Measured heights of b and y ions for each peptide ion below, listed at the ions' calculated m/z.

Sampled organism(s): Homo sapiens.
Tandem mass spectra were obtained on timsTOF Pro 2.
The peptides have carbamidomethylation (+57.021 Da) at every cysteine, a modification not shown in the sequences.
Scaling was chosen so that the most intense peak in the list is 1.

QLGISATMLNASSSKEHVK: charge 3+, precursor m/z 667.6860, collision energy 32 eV
751.885;1.00 <y14 2+>
795.401;0.83 <y15 2+>
407.725;0.74 <y7 2+>
543.781;0.70 <y10 2+>
972.511;0.52 <y9>
299.171;0.45 <b3>
383.240;0.43 <y3>
600.323;0.40 <y11 2+>
802.413;0.39 <b8>
512.283;0.34 <y4>
1086.554;0.34 <y10>
640.378;0.33 <y5>
936.996;0.33 <y18 2+>
716.367;0.32 <y13 2+>
486.759;0.30 <y9 2+>
1199.638;0.30 <y11>
880.454;0.28 <y17 2+>
727.410;0.26 <y6>
851.943;0.24 <y16 2+>
364.208;0.19 <y6 2+>
1330.678;0.17 <y12>
814.442;0.16 <y7>
901.474;0.16 <y8>

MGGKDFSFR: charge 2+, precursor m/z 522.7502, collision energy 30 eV
556.288;1.00 <y4>
671.315;0.77 <y5>
856.431;0.36 <y7>
246.091;0.33 <b3>
913.453;0.31 <y8>
409.219;0.28 <y3>
723.313;0.26 <b7>
799.410;0.21 <y6>
636.281;0.20 <b6>
322.187;0.11 <y2>
489.213;0.11 <b5>
374.186;0.05 <b4>

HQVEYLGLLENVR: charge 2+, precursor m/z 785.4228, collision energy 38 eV
517.273;1.00 <y4>
365.193;0.99 <b3>
494.236;0.80 <b4>
266.125;0.71 <b2>
800.462;0.69 <y7>
1304.721;0.67 <y11>
630.357;0.59 <y5>
388.230;0.57 <y3>
1076.610;0.54 <y9>
1205.652;0.44 <y10>
1395.727;0.40 <b12>
1053.573;0.34 <b9>
657.299;0.26 <b5>
1296.658;0.23 <b11>
770.383;0.22 <b6>
743.441;0.15 <y6>
913.547;0.11 <y8>
940.489;0.11 <b8>
1182.615;0.11 <b10>

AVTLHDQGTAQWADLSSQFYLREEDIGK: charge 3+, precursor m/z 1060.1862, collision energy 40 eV
1329.128;1.00 <y23 2+>
561.781;0.81 <b11 2+>
1207.585;0.54 <y21 2+>
1488.212;0.48 <b26 2+>
846.432;0.39 <y7>
522.303;0.36 <b5>
1379.670;0.24 <b13>
765.389;0.23 <b7>
1308.633;0.23 <b12>
1431.670;0.21 <b25 2+>
317.218;0.20 <y3>
1504.723;0.19 <y26 2+>
637.330;0.09 <b6>
1484.738;0.08 <y12>
1516.723;0.08 <b27 2+>

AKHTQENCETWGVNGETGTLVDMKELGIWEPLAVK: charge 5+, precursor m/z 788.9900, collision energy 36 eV
527.355;1.00 <y5>
771.344;0.95 <b13 2+>
485.214;0.83 <b8 2+>
864.474;0.77 <y15 2+>
921.397;0.74 <b16 2+>
1000.050;0.74 <y18 2+>
600.259;0.65 <b10 2+>
693.299;0.65 <b11 2+>
1157.032;0.64 <b21 2+>
814.939;0.62 <y14 2+>
430.302;0.58 <y4>
757.426;0.58 <y13 2+>
549.735;0.54 <b9 2+>
1199.511;0.52 <b10>
828.365;0.51 <b14 2+>
200.139;0.49 <b2>
921.016;0.47 <y16 2+>
566.305;0.44 <b5>
1541.680;0.43 <b13>
691.906;0.38 <y12 2+>
842.477;0.35 <y7>
1012.583;0.35 <y9>
721.810;0.33 <b12 2+>
955.561;0.33 <y8>
421.742;0.31 <y7 2+>
809.390;0.28 <b7>
1050.956;0.28 <b19 2+>
1254.709;0.28 <y11>
1000.432;0.27 <b18 2+>
1125.667;0.27 <y10>
656.398;0.25 <y6>
1408.634;0.15 <b25 2+>
1382.804;0.14 <y12>
856.876;0.12 <b15 2+>
1050.574;0.12 <y19 2+>
1098.463;0.12 <b9>

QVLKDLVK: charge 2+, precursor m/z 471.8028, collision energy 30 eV
246.181;1.00 <y2>
715.471;0.86 <y6>
474.292;0.47 <y4>
602.387;0.41 <y5>
796.493;0.31 <b7>
584.340;0.26 <b5>

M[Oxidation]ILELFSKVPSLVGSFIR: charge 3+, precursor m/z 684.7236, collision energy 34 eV
975.562;1.00 <y9>
488.285;0.98 <y9 2+>
261.127;0.94 <b2>
579.325;0.84 <y5>
678.393;0.76 <y6>
503.253;0.73 <b4>
763.406;0.68 <b6>
374.211;0.52 <b3>
687.889;0.42 <b12 2+>
878.509;0.40 <y8>
522.303;0.34 <y4>
718.917;0.32 <y13 2+>
616.337;0.18 <b5>